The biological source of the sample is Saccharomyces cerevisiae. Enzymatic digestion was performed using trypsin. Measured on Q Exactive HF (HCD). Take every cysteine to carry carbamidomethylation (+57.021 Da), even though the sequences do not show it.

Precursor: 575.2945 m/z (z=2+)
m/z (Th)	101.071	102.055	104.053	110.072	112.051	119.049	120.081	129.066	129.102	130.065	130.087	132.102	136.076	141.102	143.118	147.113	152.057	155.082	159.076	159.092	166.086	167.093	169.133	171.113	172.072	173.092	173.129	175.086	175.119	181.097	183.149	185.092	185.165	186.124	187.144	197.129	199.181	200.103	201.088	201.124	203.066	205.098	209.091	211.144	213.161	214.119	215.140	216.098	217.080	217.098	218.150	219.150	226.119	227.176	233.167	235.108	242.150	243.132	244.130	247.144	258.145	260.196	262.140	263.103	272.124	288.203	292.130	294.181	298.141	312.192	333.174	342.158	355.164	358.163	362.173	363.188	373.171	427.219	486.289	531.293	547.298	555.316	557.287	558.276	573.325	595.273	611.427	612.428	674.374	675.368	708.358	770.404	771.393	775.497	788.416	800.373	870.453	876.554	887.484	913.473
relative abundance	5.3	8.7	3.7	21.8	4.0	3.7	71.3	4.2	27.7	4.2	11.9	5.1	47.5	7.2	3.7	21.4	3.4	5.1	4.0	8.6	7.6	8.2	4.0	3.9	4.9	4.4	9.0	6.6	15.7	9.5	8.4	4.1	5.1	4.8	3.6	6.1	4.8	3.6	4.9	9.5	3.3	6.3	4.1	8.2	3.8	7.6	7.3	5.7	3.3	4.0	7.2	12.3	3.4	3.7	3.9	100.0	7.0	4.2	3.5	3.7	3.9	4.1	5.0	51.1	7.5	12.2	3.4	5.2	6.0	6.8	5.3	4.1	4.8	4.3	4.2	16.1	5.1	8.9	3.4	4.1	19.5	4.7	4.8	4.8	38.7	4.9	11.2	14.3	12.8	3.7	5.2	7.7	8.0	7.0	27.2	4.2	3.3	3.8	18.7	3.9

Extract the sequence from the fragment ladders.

A precursor at m/z 575.2945 with charge 2+ means a neutral mass of 1148.574 Da.

y-ion ladder, read starting at the C-terminus, from H2O plus a proton (19.018):
y1 147.113: +128.095 = K
y2 262.140: +115.027 = D
y3 363.188: +101.048 = T
y5 573.325: +210.137 = tentatively L/I + P, order unknown
y6 674.374: +101.049 = T
y7 788.416: +114.042 = N
y8 887.484: +99.068 = V
From the last y ion up to MH+: 262.10 = tentatively D + F, or M + M, order unknown

b series | from N-terminus | start H+ (1.007):
b2 263.103: +262.096 = tentatively D + F, or M + M, order unknown
b3 362.173: +99.070 = V

Putting the steps together: [262.096 Da]VNT[210.137 Da]TDK. This is not a full sequence.

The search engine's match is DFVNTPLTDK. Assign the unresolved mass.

The gap of 262.096 is DF, calculated 262.095.
The gap of 210.137 is PL, calculated 210.137.
Calculated mass 1148.571 Da; observed 1148.574 Da.

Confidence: 99%
Peak labels:
ion	m/z
imm. F	120.081
y1-H2O	129.102
y1-NH3	130.087
y1	147.113
int. PL-CO	183.149
int. VN-CO	186.124
int. LT-CO	187.144
int. LT-H2O	197.129
int. PL	211.144
int. VN	214.119
int. LT	215.140
int. NT	216.098
int. TD	217.080
int. FV-CO	219.150
a2	235.108
y2-H2O	244.130
int. FV	247.144
y2	262.140
b2	263.103
int. TPL-H2O	294.181
int. TPL	312.192
b3	362.173
y3	363.188
int. PLTD	427.219
y5-H2O	555.316
y5	573.325
y6	674.374
y7-H2O	770.404
y7-NH3	771.393
y7	788.416
y8-NH3	870.453
y8	887.484